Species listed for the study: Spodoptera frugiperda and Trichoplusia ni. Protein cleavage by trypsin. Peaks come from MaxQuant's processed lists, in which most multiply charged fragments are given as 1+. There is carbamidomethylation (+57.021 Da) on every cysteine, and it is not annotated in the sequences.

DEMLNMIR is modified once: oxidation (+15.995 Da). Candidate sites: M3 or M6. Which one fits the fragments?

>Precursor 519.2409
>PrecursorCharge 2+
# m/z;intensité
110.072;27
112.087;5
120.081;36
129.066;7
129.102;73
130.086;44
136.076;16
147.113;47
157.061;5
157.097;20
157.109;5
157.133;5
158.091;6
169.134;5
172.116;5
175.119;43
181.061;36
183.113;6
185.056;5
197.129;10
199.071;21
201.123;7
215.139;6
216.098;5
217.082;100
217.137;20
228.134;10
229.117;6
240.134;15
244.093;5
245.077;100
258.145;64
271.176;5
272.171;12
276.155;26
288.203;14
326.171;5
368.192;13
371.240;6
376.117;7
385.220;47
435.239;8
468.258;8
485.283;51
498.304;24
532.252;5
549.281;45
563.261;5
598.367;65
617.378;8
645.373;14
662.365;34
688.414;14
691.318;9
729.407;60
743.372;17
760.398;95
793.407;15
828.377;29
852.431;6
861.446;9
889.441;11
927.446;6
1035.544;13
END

Placement on M6 fits y3 at 435.239, y4 at 549.281 and y5 at 662.365; placement on M3 does not. The modification is placed on M6, which gives DEMLNM[Oxidation]IR.

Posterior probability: 99%
Matched peaks:
m/z 175.119: y1
m/z 288.203: y2
m/z 435.239: y3
m/z 549.281: y4
m/z 662.365: y5
m/z 793.407: y6
m/z 245.077: b2
m/z 376.117: b3
m/z 157.109: y1-H2O
m/z 158.091: y1-NH3
m/z 271.176: y2-NH3
m/z 371.240: y3-CH4SO
m/z 485.283: y4-CH4SO
m/z 532.252: y4-NH3
m/z 598.367: y5-CH4SO
m/z 729.407: y6-CH4SO
m/z 217.082: a2
m/z 112.087: immonium R-NH3